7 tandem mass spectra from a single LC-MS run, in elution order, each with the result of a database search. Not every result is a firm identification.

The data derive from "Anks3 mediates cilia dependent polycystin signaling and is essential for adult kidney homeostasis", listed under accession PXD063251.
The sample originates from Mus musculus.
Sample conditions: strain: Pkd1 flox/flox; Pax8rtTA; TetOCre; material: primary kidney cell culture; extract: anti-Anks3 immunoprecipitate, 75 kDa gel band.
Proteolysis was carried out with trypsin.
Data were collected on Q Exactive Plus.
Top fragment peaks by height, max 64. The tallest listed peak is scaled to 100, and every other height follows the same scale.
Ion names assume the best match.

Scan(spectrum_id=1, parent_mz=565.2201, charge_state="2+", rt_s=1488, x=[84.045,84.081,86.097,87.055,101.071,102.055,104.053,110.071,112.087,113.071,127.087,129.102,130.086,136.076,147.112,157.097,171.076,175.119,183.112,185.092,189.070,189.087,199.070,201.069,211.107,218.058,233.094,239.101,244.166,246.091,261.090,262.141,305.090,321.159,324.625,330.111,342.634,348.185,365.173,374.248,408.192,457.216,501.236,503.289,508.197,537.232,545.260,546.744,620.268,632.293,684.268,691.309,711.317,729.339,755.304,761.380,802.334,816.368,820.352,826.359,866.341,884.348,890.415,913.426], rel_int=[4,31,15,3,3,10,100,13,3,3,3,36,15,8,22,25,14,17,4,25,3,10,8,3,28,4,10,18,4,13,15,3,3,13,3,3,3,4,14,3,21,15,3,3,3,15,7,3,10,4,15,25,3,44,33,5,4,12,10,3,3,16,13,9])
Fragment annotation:
ion	m/z
imm M	104.053
y1-H2O	129.102
y6	755.304
imm K-NH3	84.081
y6-CH4SO	691.309
y1	147.112
y3	408.192
y7	884.348
y1-NH3	130.086
y5	684.268
y4	537.232
y2	321.159
b3	246.091
y7-CH4SO	820.352
y5-CH4SO	620.268
imm E	102.055
imm E-H2O	84.045
a2	87.055
y7-H2O	866.341
y5++	342.634
y8++	508.197
Likeliest peptide: GGMEAM[Oxidation]ESC[Propionamide]K
P(correct): 0.90
Mods: oxidation on M6 and propionamide on C9; Precursor mass error: +0.6 ppm; Share of listed intensity explained: 50%; Order not shown by the fragments: none

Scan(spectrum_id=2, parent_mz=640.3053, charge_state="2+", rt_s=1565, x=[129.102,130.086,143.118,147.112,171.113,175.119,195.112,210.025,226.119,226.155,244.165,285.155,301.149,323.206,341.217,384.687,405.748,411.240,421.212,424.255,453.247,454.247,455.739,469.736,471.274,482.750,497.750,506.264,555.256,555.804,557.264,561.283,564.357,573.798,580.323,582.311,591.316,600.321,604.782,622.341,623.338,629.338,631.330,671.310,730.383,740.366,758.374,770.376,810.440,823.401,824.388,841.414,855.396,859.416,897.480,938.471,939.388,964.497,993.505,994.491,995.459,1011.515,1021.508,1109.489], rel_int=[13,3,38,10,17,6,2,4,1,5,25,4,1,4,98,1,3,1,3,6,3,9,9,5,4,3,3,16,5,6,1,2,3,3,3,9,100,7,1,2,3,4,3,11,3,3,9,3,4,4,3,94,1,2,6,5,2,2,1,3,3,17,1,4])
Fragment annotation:
ion	m/z
precursor-H3PO4++	591.316
y3	341.217
b8-H3PO4	841.414
a2	143.118
y2	244.165
b2	171.113
y9-H3PO4	1011.515
y9-H3PO4++	506.264
y1-H2O	129.102
y1	147.112
b7	758.374
y10-H3PO4++	555.804
y4-H3PO4	424.255
y8-H3PO4	897.480
b9-H3PO4++	469.736
y9++	555.256
y2-H2O	226.155
b9-H3PO4	938.471
b6	629.338
y3-H2O	323.206
y9	1109.489
b3	285.155
y7-H3PO4	810.440
b7-H2O	740.366
a7	730.383
b8-H3PO4++	421.212
y1-NH3	130.086
y8	995.459
PP internal	195.112
b8	939.388
y10++	604.782
VNS internal	301.149
Likeliest peptide: AVNSTRET[Phospho]PPK
P(correct): 0.99
Mods: phosphorylation on T8; Precursor mass error: -0.7 ppm; Share of listed intensity explained: 82%; Order not shown by the fragments: S4-R6

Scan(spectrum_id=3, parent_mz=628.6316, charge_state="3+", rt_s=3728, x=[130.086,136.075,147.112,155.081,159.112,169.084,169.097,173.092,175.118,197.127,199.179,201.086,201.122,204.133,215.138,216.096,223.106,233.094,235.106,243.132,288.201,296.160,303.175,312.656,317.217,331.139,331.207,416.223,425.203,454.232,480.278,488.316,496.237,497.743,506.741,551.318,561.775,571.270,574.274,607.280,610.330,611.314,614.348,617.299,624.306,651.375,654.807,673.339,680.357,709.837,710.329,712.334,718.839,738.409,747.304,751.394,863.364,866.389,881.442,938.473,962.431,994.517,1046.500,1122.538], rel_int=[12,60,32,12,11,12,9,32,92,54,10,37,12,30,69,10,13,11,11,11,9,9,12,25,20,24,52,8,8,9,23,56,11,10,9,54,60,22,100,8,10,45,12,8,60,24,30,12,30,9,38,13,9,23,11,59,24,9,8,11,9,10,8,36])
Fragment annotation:
ion	m/z
y4	574.274
y1	175.118
y10++	561.775
y13-NH3++	710.329
y10	1122.538
y12++	654.807
b4-H2O	331.139
y5	673.339
y2	303.175
y8	938.473
SGA internal	216.096
y13-H2O++	709.837
y13++	718.839
y7	881.442
y11-H2O++	617.299
Likeliest peptide: GGFSVQGEPSGAHVPC[Propionamide]QR
P(correct): 0.70

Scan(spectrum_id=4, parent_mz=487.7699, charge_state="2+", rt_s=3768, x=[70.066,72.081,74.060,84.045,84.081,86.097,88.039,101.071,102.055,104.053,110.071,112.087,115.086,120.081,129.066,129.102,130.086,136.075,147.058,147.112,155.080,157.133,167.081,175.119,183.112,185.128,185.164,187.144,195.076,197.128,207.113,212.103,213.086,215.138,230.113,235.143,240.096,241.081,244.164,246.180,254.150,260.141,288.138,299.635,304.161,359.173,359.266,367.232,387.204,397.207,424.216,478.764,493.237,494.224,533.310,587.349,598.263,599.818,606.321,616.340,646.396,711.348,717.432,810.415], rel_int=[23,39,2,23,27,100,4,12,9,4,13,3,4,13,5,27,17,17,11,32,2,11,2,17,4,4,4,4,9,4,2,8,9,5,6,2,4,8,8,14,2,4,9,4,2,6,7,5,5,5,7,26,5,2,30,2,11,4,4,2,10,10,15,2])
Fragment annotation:
ion	m/z
imm L/I	86.097
imm V	72.081
y1	147.112
y4	533.310
imm K-NH3	84.081
y1-H2O	129.102
precursor-H2O++	478.764
imm E-H2O	84.045
y1-NH3	130.086
y6	717.432
y2	246.180
a1	101.071
AI-CO internal	157.133
b5-H2O	598.263
y5	646.396
b6-H2O	711.348
imm E	102.055
IC[Propionamide] internal	288.138
b2-NH3	241.081
b4-H2O	424.216
y3	359.266
AIC[Propionamide] internal	359.173
a2	230.113
C[Propionamide]LV internal	387.204
IC[Propionamide]-CO internal	260.141
b2-H2O	240.096
AI internal	185.128
b7-H2O	810.415
Likeliest peptide: QEAIC[Propionamide]LVK
P(correct): 0.90
Mods: propionamide on C5; Precursor mass error: -1.4 ppm; Share of listed intensity explained: 69%; Order not shown by the fragments: Q1-E2

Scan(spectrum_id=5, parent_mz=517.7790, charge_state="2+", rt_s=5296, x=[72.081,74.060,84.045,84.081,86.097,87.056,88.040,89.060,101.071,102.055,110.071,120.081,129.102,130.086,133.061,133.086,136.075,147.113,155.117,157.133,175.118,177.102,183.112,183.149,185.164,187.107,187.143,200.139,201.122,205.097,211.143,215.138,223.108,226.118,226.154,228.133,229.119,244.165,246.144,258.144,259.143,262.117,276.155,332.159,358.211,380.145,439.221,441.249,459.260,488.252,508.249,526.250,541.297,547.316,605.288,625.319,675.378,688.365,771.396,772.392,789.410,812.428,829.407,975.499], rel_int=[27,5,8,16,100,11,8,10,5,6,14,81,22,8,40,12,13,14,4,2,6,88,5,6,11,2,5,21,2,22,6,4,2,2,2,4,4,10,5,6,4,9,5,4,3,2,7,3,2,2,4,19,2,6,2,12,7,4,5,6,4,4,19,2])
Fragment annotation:
ion	m/z
imm L/I	86.097
imm F	120.081
y1	133.061
imm K-NH3	84.081
imm N	87.056
imm D	88.040
b7-NH3	772.392
imm T	74.060
b7-H2O	771.396
y2	246.144
b6	688.365
y2-H2O	228.133
b7	789.410
y2-NH3	229.119
PIF internal	358.211
b5	541.297
PIFT internal	459.260
Likeliest peptide: SDKPIFTLN
P(correct): 0.60

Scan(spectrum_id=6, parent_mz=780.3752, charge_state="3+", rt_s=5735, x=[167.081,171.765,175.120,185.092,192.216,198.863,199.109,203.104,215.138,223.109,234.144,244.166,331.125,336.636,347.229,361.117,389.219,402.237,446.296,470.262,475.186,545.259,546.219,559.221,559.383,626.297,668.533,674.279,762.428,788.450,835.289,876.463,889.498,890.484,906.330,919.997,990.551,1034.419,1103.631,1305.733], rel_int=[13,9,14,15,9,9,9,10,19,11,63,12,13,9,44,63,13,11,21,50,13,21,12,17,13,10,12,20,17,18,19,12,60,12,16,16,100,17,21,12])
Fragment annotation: nothing assigned
Likeliest peptide: no confident match

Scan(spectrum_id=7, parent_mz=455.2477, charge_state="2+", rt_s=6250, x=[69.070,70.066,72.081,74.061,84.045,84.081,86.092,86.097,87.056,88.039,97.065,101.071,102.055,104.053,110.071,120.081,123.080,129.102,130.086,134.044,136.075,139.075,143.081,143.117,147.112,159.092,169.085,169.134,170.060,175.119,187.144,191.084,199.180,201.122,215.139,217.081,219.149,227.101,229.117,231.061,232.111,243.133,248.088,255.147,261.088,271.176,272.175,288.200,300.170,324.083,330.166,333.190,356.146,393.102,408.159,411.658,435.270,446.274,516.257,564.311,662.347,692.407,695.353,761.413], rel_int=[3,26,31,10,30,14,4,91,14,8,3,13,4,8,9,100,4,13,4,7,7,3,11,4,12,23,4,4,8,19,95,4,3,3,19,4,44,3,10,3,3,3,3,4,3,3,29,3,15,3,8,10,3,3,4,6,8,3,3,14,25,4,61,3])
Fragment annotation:
ion	m/z
imm F	120.081
a2	187.144
imm L/I	86.097
y5	695.353
imm E-H2O	84.045
y1	175.119
b2	215.139
y4	564.311
a1	74.061
y3	435.270
imm M	104.053
MEF internal	408.159
imm E	102.055
y2-NH3	271.176
y2	288.200
ME internal	261.088
Likeliest peptide: TLMEFIR
P(correct): 0.98
Mods: none; Precursor mass error: +2.1 ppm; Share of listed intensity explained: 52%; Order not shown by the fragments: T1-L2